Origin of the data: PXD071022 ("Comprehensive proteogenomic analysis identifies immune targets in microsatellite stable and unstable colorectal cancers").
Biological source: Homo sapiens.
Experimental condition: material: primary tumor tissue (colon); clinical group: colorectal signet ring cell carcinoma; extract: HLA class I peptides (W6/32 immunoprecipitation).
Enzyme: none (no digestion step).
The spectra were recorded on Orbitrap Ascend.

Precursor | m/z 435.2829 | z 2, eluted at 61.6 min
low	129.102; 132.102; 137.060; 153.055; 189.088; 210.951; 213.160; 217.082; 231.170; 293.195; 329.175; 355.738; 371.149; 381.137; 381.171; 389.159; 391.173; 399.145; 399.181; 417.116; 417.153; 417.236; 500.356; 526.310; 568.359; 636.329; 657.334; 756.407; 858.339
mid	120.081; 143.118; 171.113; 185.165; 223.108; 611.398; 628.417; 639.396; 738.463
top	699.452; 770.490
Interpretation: VAAQRLVL
ID confidence: 0.99
PTMs: none
Elemental formula: C39H72N12O10
Calculated monoisotopic mass: 868.5494 Da
Intensity explained: 69%
Bond coverage: 7 of 7
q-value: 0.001
Protein: Regulator of G-protein signaling 14 (RGS14, O43566)
Precursor neutral mass: 868.551 Da
Order taken from the database: none
Peak annotations:
ion	m/z
y1	132.102
y2	231.170
y4	500.356
y5	628.417
y6	699.452
y7	770.490
b2	171.113
b5	526.310
b6	639.396
b7	738.463
y2-H2O	213.160
a2	143.118
a6	611.398